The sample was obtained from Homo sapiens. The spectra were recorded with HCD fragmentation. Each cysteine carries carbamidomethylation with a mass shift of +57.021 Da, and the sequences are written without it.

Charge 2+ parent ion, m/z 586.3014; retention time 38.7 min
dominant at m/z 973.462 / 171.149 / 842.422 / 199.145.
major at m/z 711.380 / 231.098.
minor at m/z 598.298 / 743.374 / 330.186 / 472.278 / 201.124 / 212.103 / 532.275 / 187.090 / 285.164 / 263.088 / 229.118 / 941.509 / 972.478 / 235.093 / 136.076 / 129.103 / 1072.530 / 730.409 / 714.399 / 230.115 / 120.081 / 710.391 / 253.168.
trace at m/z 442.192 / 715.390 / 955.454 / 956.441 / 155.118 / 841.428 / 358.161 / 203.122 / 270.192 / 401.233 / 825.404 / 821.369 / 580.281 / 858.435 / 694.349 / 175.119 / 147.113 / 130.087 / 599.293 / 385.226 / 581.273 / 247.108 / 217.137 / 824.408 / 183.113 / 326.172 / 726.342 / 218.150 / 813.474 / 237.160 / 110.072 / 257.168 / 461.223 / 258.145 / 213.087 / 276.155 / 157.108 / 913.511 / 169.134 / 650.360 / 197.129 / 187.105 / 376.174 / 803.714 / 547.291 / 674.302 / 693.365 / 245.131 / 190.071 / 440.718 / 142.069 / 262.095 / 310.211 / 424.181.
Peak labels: {"a2+": 171.149, "b2+": 199.145, "int. PN": 212.103, "y2-H2O+": 213.087, "int. MI-CO": 217.137, "y2+": 231.098, "int. MM-CO": 235.093, "int. MI": 245.131, "int. MM": 263.088, "int. IR": 270.192, "b3+": 330.186, "int. MMI": 376.174, "int. MIR": 401.233, "y4-H2O+": 424.181, "y4+": 442.192, "b4+": 461.223, "int. MMIR": 532.275, "y5-NH3+": 581.273, "y5+": 598.298, "y6-NH3+": 694.349, "y6+": 711.380, "b6+": 730.409, "y7-NH3+": 825.404, "y7+": 842.422, "a8+": 913.511, "b8+": 941.509, "y8-NH3+": 956.441, "y8+": 973.462, "y9+": 1072.530}
Candidate sequences:
1. VVMMIRPNPN[Deamidated]: secure, 98%
Molecular formula: C50H86N14O14S2; Error: -0.6 ppm; Source protein: Angiopoietin-related protein 2 (ANGPTL2, Q9UKU9); Protein positions: 481-490; Organism: Homo sapiens; Neutral mass: 1170.588 Da